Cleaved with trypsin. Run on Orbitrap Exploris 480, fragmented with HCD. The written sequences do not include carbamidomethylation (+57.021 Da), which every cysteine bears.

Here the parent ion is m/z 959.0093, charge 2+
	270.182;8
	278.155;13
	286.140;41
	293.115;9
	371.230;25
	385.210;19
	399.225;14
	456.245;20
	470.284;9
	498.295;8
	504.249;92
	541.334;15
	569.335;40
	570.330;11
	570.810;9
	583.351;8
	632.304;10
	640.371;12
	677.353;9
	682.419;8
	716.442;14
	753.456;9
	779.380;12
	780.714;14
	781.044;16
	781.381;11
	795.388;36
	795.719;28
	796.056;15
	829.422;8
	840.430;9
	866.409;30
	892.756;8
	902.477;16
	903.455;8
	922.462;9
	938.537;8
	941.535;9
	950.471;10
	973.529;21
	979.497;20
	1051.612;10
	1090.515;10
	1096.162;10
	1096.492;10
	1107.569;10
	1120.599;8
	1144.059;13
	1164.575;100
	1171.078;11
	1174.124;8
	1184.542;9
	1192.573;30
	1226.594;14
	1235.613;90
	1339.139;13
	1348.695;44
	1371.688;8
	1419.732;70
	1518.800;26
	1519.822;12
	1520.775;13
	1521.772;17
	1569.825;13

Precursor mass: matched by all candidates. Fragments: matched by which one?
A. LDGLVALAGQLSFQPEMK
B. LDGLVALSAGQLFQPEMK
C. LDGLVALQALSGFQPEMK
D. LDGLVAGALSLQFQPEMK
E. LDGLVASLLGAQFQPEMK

A, peptide LDGLVALAGQLSFQPEMK. Matching b and y ions: 21 for A, 14 for B, 15 for C, 13 for D and 12 for E.

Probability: 99%
Explained peaks: 270.182: GLV internal, 278.155: y(2), 286.140: b(3), 371.230: a(4), 385.210: DGLV internal, 399.225: b(4), 498.295: b(5), 504.249: y(4), 541.334: a(6), 569.335: b(6), 632.304: y(5), 682.419: b(7), 753.456: b(8), 779.380: y(6), 866.409: y(7), 902.477: y(17)²⁺, 938.537: b(10), 979.497: y(8), 1051.612: b(11), 1090.515: y(9)-NH3, 1107.569: y(9), 1164.575: y(10), 1235.613: y(11), 1348.695: y(12), 1419.732: y(13), 1518.800: y(14)